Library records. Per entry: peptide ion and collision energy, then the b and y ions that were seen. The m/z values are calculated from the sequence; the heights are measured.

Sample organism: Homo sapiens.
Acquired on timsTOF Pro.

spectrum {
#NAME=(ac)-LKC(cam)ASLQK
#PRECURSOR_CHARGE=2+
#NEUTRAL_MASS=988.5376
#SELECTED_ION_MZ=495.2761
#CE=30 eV
546.325|1.000 y5;706.355|0.609 y6;284.197|0.527 b2;475.287|0.481 y4;388.255|0.358 y3;444.228|0.348 b3;602.297|0.279 b5;515.265|0.129 b4;715.381|0.107 b6;275.171|0.096 y2;
843.439|0.028 b7;834.450|0.023 y7
}

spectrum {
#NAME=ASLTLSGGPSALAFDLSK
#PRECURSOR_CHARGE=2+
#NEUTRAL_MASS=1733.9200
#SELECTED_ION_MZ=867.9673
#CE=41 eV
462.256|1.000 y4;347.229|0.898 y3;1048.567|0.869 y10;573.324|0.752 b6;793.445|0.701 y7;486.292|0.643 b5;373.208|0.628 b4;680.361|0.503 y6;1162.610|0.431 y12;609.324|0.423 y5;
1105.589|0.416 y11;1055.573|0.409 b12;1249.642|0.409 y13;234.145|0.387 y2;864.483|0.299 y8;1463.774|0.277 y15;1126.610|0.175 b13;784.420|0.088 b9
}

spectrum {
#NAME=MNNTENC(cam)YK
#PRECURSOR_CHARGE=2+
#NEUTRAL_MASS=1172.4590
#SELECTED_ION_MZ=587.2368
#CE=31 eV
1042.426|1.000 y8;713.292|0.816 y5;584.250|0.763 y4;928.383|0.754 y7;246.091|0.693 b2;470.207|0.614 y3;814.340|0.211 y6
}

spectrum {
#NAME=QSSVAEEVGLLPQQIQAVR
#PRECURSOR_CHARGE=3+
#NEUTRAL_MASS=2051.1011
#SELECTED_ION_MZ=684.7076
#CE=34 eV
939.537|1.000 y8;470.272|0.758 y8++;714.426|0.454 y6;402.198|0.440 b4;887.411|0.410 b9;1052.621|0.410 y9;1000.495|0.348 b10;1165.705|0.348 y10;731.321|0.330 b7;526.814|0.313 y9++;
830.389|0.308 b8;473.283|0.269 y4;586.367|0.203 y5;842.484|0.128 y7
}

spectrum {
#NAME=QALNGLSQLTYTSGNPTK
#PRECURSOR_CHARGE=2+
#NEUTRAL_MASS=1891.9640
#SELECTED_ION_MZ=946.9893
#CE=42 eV
516.278|1.000 y5;704.357|0.674 y7;345.213|0.532 y3;603.310|0.514 y6;200.103|0.482 b2;1296.643|0.463 y12;313.187|0.427 b3;925.510|0.344 b9;1081.552|0.261 y10;867.421|0.206 y8;
1466.749|0.165 y14;1209.611|0.124 y11;1409.727|0.050 y13;968.468|0.046 y9
}

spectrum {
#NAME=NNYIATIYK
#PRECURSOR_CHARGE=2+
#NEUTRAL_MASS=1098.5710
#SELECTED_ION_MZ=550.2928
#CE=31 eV
310.176|1.000 y2;708.429|0.869 y6;392.156|0.636 b3;524.308|0.540 y4;871.492|0.426 y7;595.345|0.415 y5
}

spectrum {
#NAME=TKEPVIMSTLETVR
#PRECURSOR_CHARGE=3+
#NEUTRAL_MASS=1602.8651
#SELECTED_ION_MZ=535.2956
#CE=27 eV
375.235|1.000 y3;525.287|0.990 y9++;617.362|0.971 y5;504.278|0.876 y4;805.441|0.705 y7;987.518|0.705 b9;668.398|0.314 b6;1049.566|0.248 y9;555.314|0.219 b5
}

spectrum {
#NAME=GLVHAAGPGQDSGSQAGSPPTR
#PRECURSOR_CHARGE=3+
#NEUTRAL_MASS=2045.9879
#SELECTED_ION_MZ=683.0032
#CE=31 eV
470.272|1.000 y4;617.794|0.981 b14++;614.326|0.857 y6;717.342|0.833 b16++;557.304|0.810 y5;685.363|0.767 y7;545.767|0.590 b12++;444.738|0.581 b10++;502.251|0.557 b11++;888.469|0.557 b10;
407.214|0.552 y8++;522.757|0.548 y11++;745.853|0.519 b17++;889.414|0.476 y19++;549.314|0.467 b6;789.369|0.467 b18++;373.219|0.462 y3;681.823|0.448 b15++;900.453|0.448 y9;580.271|0.428 y12++;
606.336|0.428 b7;574.278|0.409 b13++;1003.496|0.390 b11;1044.507|0.376 y11;749.848|0.357 y16++;813.421|0.286 y8;760.410|0.276 b9;478.277|0.271 b5;1147.549|0.267 b13;957.475|0.124 y10;
1159.534|0.114 y12
}

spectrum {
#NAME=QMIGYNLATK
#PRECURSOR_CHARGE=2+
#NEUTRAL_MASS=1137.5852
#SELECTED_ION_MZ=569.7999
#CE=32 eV
766.409|1.000 y7;879.493|0.632 y8;709.388|0.393 y6;373.190|0.317 b3;432.282|0.207 y4;1010.534|0.192 y9;546.325|0.182 y5;593.275|0.173 b5;707.318|0.161 b6;260.106|0.153 b2;
891.439|0.145 b8;319.198|0.142 y3;430.212|0.141 b4;248.160|0.105 y2;992.487|0.100 b9
}

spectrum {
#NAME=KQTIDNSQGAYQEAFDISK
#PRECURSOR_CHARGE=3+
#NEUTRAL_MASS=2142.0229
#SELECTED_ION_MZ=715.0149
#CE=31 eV
809.404|1.000 y7;700.362|0.959 b6;680.361|0.896 y6;550.767|0.796 y9++;347.229|0.750 y3;462.256|0.738 y4;522.259|0.738 b10++;1100.526|0.721 y9;394.201|0.715 b7++;937.463|0.709 y8;
471.293|0.692 b4;486.741|0.674 b9++;609.324|0.674 y5;667.820|0.663 b12++;1206.575|0.663 b11;358.208|0.646 b3;469.235|0.640 y8++;915.453|0.640 b8;1356.643|0.604 y12;586.320|0.570 b5;
998.966|0.570 b18++;458.230|0.523 b8++;586.285|0.523 y10++;1043.512|0.523 b10;1171.563|0.500 y10;898.908|0.483 b16++;955.450|0.442 b17++;787.394|0.355 b7;1228.584|0.343 y11;1534.713|0.343 b14;
972.474|0.302 b9
}

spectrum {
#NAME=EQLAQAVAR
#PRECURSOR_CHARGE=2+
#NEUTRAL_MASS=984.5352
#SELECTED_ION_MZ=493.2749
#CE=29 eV
728.441|1.000 y7;615.357|0.817 y6;416.262|0.755 y4;258.108|0.392 b2;345.224|0.177 y3;246.156|0.169 y2;856.500|0.163 y8;544.320|0.118 y5
}

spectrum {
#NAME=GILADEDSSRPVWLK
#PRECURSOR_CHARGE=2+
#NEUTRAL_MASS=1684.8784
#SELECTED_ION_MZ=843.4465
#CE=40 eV
446.276|1.000 y3;355.234|0.839 b4;284.197|0.750 b3;1087.589|0.688 y9;885.531|0.679 y7;1331.659|0.669 y11;972.562|0.625 y8;888.395|0.581 b9;1402.696|0.518 y12;1216.632|0.500 y10;
801.362|0.473 b8;1515.780|0.447 y13;642.397|0.205 y5;1044.496|0.089 b10
}